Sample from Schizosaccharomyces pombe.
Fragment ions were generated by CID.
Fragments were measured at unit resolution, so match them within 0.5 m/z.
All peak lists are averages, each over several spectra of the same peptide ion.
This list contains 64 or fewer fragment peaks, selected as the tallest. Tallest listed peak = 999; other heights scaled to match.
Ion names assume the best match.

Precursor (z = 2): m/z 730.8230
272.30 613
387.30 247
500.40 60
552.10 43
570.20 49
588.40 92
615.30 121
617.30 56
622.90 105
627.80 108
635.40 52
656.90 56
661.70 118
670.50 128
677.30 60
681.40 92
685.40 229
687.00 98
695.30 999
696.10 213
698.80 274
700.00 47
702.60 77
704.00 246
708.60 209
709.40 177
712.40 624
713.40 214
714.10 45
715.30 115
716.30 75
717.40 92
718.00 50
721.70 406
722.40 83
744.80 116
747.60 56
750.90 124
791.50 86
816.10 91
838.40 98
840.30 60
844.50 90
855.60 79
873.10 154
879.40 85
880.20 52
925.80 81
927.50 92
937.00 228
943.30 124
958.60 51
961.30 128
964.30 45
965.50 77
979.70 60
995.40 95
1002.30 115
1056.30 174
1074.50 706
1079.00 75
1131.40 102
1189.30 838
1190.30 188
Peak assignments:
mz,ion
272.30,y2
387.30,y3
500.40,y4
570.20,b5-H2O
588.40,b5
615.30,y5
622.90,y10²⁺
717.40,b6
721.70,precursor-H2O²⁺
855.60,y7-H2O
943.30,b8-H2O
961.30,b8
1002.30,y8
1074.50,b9
1131.40,y9
1189.30,b10
1190.30,b10+i
Call: SEIEEEEDIDPR
Confidence: firm
PTMs: none
Molecular formula: C59H93N15O28
Matched intensity: 39%
Bond coverage: 9 of 11
Protein: Pre-mRNA-splicing factor prp1 (prp1, Q12381)
Taxon: Schizosaccharomyces pombe
Order not fixed by the main ion series: S1-E2, P11-R12